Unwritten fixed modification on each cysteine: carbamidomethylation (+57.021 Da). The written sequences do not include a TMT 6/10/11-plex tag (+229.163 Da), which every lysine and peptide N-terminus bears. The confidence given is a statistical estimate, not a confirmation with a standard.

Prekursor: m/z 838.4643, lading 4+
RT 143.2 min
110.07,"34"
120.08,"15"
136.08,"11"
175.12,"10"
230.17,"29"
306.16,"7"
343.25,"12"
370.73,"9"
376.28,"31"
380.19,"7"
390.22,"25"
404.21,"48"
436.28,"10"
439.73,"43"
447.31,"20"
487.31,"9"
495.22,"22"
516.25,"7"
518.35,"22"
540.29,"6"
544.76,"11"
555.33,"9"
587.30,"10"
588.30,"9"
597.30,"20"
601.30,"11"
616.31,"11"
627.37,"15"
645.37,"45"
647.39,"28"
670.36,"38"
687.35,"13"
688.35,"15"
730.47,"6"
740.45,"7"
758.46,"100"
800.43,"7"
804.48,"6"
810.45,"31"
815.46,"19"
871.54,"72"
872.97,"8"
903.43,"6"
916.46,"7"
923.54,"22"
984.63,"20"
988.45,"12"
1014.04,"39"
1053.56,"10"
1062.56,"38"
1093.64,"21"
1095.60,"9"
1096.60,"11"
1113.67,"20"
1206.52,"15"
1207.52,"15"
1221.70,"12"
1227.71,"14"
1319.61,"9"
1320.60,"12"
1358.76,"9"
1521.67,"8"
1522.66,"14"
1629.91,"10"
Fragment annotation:
y1	376.28
y2	447.31
y3	518.35
y4	647.39
y5	810.45
y6	923.54
y8	1093.64
y9	1221.70
y10	1358.76
y13	1629.91
y13^2+	815.46
y14^2+	872.97
y17^2+	1014.04
y18^2+	1062.56
b3	487.31
b5	645.37
b6	758.46
b7	871.54
b8	984.63
b9	1113.67
b10	1227.71
y18-H2O^2+	1053.56
b5-H2O	627.37
b6-H2O	740.45
a6	730.47
int. PPGQ	380.19
int. PPGQN[Deamidated]	495.22
immonium H	110.07
immonium Y	136.08
intact tag	230.17
Proposed peptide: GTVGTLLLENPPGQN[Deamidated]GLTHQGLLYEAAK, confident, 98%
Mass error: -0.2 ppm | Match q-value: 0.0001 | Protein: isoleucine--tRNA ligase (IARS1, A0ABI7X2A0) | Position in protein: 1229-1256 | Protein's organism: Felis catus | Neutral mass: 3349.828 Da | Order not shown by the fragments: G1-V3, G4-T5, P12-Q14, G16-T18, G21-L22

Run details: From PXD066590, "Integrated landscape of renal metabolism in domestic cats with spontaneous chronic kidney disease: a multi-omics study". The sample originates from Felis catus. Recorded for this sample: material: kidney cortex. Proteins were digested with trypsin. The instrument in this experiment was Orbitrap Fusion Lumos.